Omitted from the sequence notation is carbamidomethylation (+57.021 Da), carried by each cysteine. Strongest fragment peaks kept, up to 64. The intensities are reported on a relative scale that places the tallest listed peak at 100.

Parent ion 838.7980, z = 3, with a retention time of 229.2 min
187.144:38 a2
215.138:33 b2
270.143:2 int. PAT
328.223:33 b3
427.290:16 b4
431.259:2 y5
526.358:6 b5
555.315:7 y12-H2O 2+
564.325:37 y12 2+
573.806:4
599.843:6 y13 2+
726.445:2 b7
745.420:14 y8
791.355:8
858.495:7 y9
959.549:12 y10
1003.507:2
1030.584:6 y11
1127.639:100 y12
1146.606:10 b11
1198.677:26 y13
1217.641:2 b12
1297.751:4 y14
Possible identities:
* TILVVAEYEAGAVAPATLNTVAAAAK, probability 0.99
Error: -0.8 ppm; Intensity explained: 96%; Bond coverage: 14 of 25; From protein: Electron transfer flavoprotein subunit alpha (etfA, Q88F97); Position in protein: 2-27

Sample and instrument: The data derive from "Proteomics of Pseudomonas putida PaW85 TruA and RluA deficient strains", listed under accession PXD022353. Sampled organism(s): Pseudomonas putida KT2440. Digestion was done with trypsin. Instrument | LTQ Orbitrap XL.